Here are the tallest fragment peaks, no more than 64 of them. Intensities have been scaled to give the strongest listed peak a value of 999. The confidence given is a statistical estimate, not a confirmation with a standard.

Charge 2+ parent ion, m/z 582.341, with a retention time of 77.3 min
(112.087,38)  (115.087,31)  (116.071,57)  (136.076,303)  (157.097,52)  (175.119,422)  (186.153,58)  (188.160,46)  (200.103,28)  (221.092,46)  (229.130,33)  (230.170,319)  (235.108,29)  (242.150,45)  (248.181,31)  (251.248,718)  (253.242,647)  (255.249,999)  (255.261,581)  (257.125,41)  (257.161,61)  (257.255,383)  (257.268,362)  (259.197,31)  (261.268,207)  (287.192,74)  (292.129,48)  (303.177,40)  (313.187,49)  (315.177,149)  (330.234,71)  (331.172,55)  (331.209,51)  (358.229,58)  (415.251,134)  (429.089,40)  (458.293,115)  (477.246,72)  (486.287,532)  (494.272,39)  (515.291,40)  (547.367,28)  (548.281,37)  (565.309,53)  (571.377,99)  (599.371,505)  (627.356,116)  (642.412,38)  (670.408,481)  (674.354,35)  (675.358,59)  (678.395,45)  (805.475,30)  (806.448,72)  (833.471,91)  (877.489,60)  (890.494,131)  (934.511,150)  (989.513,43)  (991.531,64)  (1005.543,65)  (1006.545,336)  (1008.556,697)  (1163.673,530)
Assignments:
175.119: y1 +R
331.209: y3 +GV
494.272: y4 +Y
565.309: y5 +A
678.395: y6 +L
806.448: y8 +GA
877.489: y9 +A
287.192: b1 +[+229.1629]-G
358.229: b2 +A
415.251: b3 +G
486.287: b4 +A
599.371: b5 +L
670.408: b6 +A
833.471: b7 +Y
890.494: b8 +G
257.161: y2-NH3
477.246: y4-NH3
548.281: y5-NH3
259.197: a1
330.234: a2
458.293: a4
571.377: a5
642.412: a6
805.475: a7
1163.673: prec
200.103: internal-AGA
242.150: internal-GAL
292.129: internal-AYG
313.187: internal-AGAL
112.087: R-NH3 immonium
136.076: Y immonium
230.170: cleaved tag
Rank 1: [+229.1629]-GAGALAYGVR, very strong
Modified residues: a TMT 6/10/11-plex tag on the N-terminus; Bond coverage: 9 of 9; Species: Cyprinodon variegatus; Precursor neutral mass: 1162.667 Da; Termini: one end was not made by the enzyme; Order not fixed by the main ion series: none

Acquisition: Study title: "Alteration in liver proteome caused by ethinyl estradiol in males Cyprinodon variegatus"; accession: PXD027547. The sample analysed here came from Cyprinodon variegatus. Conditions of this sample: run type: fraction series; material: liver; sex: male; TMT mix: 5 ethinyl estradiol 100 ng/L pools and 5 solvent control (DMSO) pools; time: 7 days exposure. Peptides were generated by digestion with trypsin. Instrument: LTQ Orbitrap Elite.